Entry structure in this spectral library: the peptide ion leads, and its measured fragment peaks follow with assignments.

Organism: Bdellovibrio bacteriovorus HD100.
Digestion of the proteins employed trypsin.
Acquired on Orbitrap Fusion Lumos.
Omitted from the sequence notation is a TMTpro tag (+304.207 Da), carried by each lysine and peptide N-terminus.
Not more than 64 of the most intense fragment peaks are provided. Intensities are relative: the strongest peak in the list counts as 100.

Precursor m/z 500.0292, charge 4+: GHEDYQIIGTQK
226.815 25
226.831 11
230.170 3
250.152 3 b2(2+)
251.102 2
254.150 3
281.188 8
281.679 11 y2-NH3(2+)
288.203 2
301.676 5
305.214 11 intact tag
314.672 8 b3(2+)
354.190 4
360.221 8 y4-H2O(2+)
362.234 5 b1
372.185 62 b4(2+)
376.252 4
388.289 5
439.720 32
451.319 48 y1
453.717 38 b5(2+)
459.266 7
462.229 46
503.747 20
508.740 7 b6-H2O(2+)
517.745 100 b6(2+)
562.353 13 y2-NH3
574.289 15 b7(2+)
579.377 13 y2
628.333 4 b3
630.357 4
648.363 3
657.351 3
661.409 5
663.911 3
719.438 7 y4-H2O
737.445 13 y4
743.364 8 b4
745.394 3
796.711 2
850.441 3
906.428 13 b5
1034.490 3 b6
Probability: 0.99

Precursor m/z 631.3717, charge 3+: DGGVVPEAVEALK
110.071 100
217.133 15
226.824 24
227.102 22
229.118 3
230.170 7
245.128 9
255.109 3
289.186 4
298.139 36 internal PEA
300.154 3 internal EAV
305.214 9 intact tag
314.146 4
316.164 6
323.224 28
369.213 5
388.288 5
397.207 7 internal VPEA
398.265 4
444.222 6
451.320 59 y1
463.784 17
474.607 9
474.941 10
480.747 8
495.298 7
517.269 9
518.325 12
520.326 12
526.248 7 internal PEAVE
534.284 11 b3
564.403 27 y2
577.840 82
613.358 51
633.351 45 b4
635.440 19 y3
642.877 17
647.869 41
656.874 82
704.425 6 a5
711.407 10
716.365 26
732.420 96 b5
749.118 5
764.483 16 y4
817.428 6
863.436 23
863.547 3 y5
914.482 27
943.466 5
958.517 6 b7
960.487 84
994.532 4
999.552 4
1028.566 3
1029.554 8 b8
1073.575 5
1134.586 3
1140.607 4
1151.610 4
1152.607 4
1154.670 4
1157.623 5
1312.749 5
Probability: 0.99

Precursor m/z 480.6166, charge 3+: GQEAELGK
201.087 7 internal EA
215.139 4
225.123 2
226.826 7
230.170 5
231.653 3
232.177 1
237.137 2
241.082 4
245.651 5
301.659 2
305.214 7 intact tag
310.172 10
311.216 2 y3(2+)
345.691 3
362.236 16 b1
379.262 4
388.287 3
433.274 4
450.316 1
451.320 24 y1
462.297 3 a2
490.294 36 b2
507.338 4
508.341 100 y2
548.371 3
562.316 7
564.401 2
587.384 3
589.059 3
590.323 3
591.342 9 a3
618.335 3
619.337 70 b3
621.425 22 y3
640.922 3
641.926 3
662.379 5 a4
690.374 37 b4
732.457 3 y4-H2O
733.381 1
750.466 6 y4
791.421 10 a5
799.013 1
802.017 2
805.024 2
818.412 1
819.416 45 b5
1118.703 2
1122.693 2
1124.714 1
1126.727 2
1128.731 1
1436.877 1
1444.896 1
1447.915 1
1453.926 1
Probability: 0.99

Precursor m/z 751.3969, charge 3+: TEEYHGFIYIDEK
216.097 4
218.263 4
226.811 19
226.826 65
230.170 6
233.180 4
291.394 3
302.294 3
305.215 7 intact tag
323.226 4
365.305 4
388.289 4
418.297 4
429.257 4
451.319 33 y1
477.063 5
482.737 26 b5(2+)
511.247 54 b6(2+)
533.324 14
565.797 7
570.784 18
580.359 8 y2
582.362 10
584.781 22 b7(2+)
604.334 8
605.347 7
627.323 6
641.324 10 b8(2+)
653.397 11
664.345 16 b3
675.373 18
695.384 19 y3
711.380 68
711.882 100
745.400 6
774.444 8
799.415 4 a4
808.466 8 y4
827.406 25 b4
869.433 4
889.438 18
967.488 5
971.537 8 y5
1046.542 9
1047.532 6
1260.621 6
1261.612 7
1264.625 6
1340.650 23
1345.668 7
1346.664 13
1347.668 15
2176.911 5
Probability: 0.99

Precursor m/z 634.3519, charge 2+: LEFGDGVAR
211.144 5
226.815 56
226.831 47
229.130 8 y2-NH3
230.170 13
278.004 4
305.214 16 intact tag
307.693 5
340.001 4
390.305 9 a1
391.923 5
402.246 100 y4
418.299 23 b1
436.256 7
450.247 5
451.320 28
477.130 5
483.861 5
489.336 7
505.295 6
522.355 10
547.343 24 b2
563.354 19
601.825 6
604.358 7
606.388 7
616.369 11
649.832 5
661.383 8
675.403 5
694.409 12 b3
721.359 17 y7
724.452 7
730.405 10
745.527 10
745.643 5
748.419 27
850.401 6 y8
861.495 5
866.456 18 b5
880.440 9
923.478 19 b6
932.530 5
958.444 6
961.912 5
1022.544 6 b7
1036.528 5
1038.529 11
1089.528 8
1093.560 9
1094.554 9
1095.549 10
1106.558 35
1108.565 40
1111.580 39
1112.577 48
Probability: 0.99